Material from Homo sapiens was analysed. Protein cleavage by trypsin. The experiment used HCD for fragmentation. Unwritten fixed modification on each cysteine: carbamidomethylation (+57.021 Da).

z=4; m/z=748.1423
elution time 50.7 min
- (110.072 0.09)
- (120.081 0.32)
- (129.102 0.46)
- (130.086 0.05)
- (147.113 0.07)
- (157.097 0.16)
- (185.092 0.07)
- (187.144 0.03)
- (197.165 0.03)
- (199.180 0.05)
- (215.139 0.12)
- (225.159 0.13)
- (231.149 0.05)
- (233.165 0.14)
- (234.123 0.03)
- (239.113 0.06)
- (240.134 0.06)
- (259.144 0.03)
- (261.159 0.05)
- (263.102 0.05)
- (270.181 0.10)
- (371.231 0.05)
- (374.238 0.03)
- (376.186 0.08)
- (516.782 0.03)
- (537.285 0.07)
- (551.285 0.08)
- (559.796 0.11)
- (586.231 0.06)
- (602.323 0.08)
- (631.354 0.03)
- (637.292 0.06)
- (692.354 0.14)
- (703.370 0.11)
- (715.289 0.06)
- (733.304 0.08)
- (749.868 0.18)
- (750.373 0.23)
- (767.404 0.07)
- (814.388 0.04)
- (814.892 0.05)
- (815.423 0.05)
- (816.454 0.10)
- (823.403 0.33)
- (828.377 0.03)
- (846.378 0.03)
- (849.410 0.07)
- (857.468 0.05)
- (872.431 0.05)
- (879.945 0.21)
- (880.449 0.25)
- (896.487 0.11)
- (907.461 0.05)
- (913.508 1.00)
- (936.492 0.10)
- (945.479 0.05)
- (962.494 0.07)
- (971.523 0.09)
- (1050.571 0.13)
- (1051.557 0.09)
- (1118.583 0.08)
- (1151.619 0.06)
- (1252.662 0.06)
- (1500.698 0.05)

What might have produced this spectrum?
  GVLTTEKQNFLLFDMTTHPLTNNNIK | 99%

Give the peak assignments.
Imm-H (110.072) | Imm-F (120.081) | a2 (129.102) | y1-NH3 (130.086) | y1 (147.113) | b2 (157.097) | int LT-CO (187.144) | int LT (215.139) | int FL-CO (233.165) | int TH (239.113) | int FL (261.159) | int FD (263.102) | b3 (270.181) | b4 (371.231) | y3 (374.238) | int LFD (376.186) | y9-H2O 2+ (516.782) | b10-NH3 2+ (551.285) | b10 2+ (559.796) | y5 (602.323) | y12 2+ (692.354) | y6 (703.370) | y13 2+ (749.868) | y13 2+ iso1 (750.373) | y14-H2O 2+ (814.388) | y14-NH3 2+ (814.892) | y7 (816.454) | y14 2+ (823.403) | b8 (857.468) | y15 2+ (879.945) | y15 2+ iso1 (880.449) | y8-NH3 (896.487) | y23 3+ (907.461) | y8 (913.508) | y16 2+ (936.492) | b9 (971.523) | y9 (1050.571) | b10 (1118.583) | y10 (1151.619) | y11 (1252.662)

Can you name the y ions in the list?
y1, y3, y5, y6, y7, y8, y9, y10, y11, y12, y13, y14, y15, y16 and y23.